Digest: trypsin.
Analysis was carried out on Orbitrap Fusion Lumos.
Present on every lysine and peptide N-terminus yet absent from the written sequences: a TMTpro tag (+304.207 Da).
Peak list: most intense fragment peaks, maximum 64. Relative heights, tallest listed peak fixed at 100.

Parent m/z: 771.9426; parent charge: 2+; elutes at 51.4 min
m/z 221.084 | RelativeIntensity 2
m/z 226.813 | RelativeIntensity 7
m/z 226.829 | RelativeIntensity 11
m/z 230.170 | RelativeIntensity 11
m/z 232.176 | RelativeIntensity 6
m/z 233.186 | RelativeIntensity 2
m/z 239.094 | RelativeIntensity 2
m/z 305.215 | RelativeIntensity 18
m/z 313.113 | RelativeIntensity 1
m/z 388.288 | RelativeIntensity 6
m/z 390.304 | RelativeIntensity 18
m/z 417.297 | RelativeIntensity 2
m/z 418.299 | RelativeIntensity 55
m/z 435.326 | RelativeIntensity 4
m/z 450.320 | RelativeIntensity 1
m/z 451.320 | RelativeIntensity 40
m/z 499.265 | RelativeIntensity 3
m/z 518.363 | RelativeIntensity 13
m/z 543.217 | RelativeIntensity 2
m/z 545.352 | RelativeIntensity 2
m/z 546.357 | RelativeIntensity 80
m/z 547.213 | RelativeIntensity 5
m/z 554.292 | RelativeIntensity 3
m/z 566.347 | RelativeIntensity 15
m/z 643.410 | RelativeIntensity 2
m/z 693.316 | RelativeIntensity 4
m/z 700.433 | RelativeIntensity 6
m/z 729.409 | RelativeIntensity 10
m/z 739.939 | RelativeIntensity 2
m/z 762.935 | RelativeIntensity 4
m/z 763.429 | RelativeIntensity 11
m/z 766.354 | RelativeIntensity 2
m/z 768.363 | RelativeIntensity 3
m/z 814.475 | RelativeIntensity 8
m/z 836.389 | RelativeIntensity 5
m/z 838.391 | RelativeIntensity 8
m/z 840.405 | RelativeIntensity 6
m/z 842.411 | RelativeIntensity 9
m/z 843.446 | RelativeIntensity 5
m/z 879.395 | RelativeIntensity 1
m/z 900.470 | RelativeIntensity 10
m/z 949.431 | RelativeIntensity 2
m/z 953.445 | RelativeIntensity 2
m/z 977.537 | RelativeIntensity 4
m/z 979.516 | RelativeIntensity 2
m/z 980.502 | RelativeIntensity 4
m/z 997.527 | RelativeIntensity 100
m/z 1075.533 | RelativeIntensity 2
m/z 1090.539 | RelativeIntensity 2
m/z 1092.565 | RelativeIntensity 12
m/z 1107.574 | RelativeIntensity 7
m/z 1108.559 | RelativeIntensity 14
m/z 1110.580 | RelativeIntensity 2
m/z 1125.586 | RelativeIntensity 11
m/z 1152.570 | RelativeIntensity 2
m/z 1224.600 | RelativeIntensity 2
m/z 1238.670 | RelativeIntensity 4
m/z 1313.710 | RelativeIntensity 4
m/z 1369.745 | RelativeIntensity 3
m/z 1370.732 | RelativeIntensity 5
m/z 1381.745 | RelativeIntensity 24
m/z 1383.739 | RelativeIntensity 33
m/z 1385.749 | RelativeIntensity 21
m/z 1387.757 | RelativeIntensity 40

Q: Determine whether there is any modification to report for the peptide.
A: Modifications to report: none.

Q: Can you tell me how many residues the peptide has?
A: Residue count: 8.

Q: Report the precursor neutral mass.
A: Multiplying (m/z − 1.00728) by 2 gives a neutral mass of 1541.871 Da.

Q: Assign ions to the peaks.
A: 305.215 = cleaved tag, 390.304 = a1, 418.299 = b1, 451.320 = y1, 499.265 = y6^2, 518.363 = a2, 546.357 = b2, 547.213 = internal-PGNYD, 554.292 = y7-18^2, 566.347 = y2, 643.410 = b3, 700.433 = b4, 729.409 = y3, 762.935 = prec-18^2, 763.429 = prec-17^2, 814.475 = b5, 843.446 = y4, 900.470 = y5, 977.537 = b6, 979.516 = y6-18, 980.502 = y6-17, 997.527 = y6, 1075.533 = b7-17, 1092.565 = b7, 1107.574 = y7-18, 1108.559 = y7-17, 1125.586 = y7

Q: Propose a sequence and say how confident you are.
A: {"LQPGNYDK": "99%"}